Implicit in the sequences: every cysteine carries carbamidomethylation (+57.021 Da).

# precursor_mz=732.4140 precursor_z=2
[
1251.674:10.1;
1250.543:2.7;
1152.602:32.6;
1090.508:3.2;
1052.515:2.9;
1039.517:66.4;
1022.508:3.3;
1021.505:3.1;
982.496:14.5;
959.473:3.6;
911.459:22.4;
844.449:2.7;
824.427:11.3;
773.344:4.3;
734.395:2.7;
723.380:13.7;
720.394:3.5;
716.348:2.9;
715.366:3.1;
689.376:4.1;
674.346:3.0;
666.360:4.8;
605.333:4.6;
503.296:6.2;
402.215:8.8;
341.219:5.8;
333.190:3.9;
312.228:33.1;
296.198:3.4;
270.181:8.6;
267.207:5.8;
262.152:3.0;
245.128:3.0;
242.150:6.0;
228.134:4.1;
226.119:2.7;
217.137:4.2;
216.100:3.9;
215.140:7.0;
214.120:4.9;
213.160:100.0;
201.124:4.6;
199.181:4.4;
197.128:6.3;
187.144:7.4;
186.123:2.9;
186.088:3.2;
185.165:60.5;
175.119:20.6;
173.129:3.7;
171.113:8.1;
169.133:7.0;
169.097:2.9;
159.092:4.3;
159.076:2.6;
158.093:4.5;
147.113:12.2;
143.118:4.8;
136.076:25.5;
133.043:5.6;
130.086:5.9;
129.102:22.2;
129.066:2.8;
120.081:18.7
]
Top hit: VLVIGASTGYGLASR
Posterior probability: 65%
Could also be: VLVLGASTGYGLASR, 30%
I/L variants: identical fragment masses.
Measured neutral mass: 1462.813 Da
Matched peaks for the leading candidate: 129.07 int GA | 136.08 Imm-Y | 143.12 int IG-CO | 158.09 y1-NH3 | 159.08 int AS | 171.11 int IG | 175.12 y1 | 185.17 a2 | 213.16 b2 | 216.10 int GAS | 242.15 int IGA | 245.13 y2-NH3 | 262.15 y2 | 270.18 int VIG | 312.23 b3 | 333.19 y3 | 341.22 int VIGA | 503.30 y5 | 666.36 y6 | 723.38 y7 | 824.43 y8 | 911.46 y9 | 982.50 y10 | 1021.51 y11-H2O | 1022.51 y11-H2O isotope | 1039.52 y11 | 1152.60 y12 | 1251.67 y13
Probably mixed in: TLCMDAVQQWGR (2+), giving 215.14 b2 | 844.45 y7 | 959.47 y8 | 1090.51 y9 | 1250.54 y10

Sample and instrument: The enzyme used for digestion was trypsin. The measurements used Q Exactive HF as the mass spectrometer and HCD for fragmentation.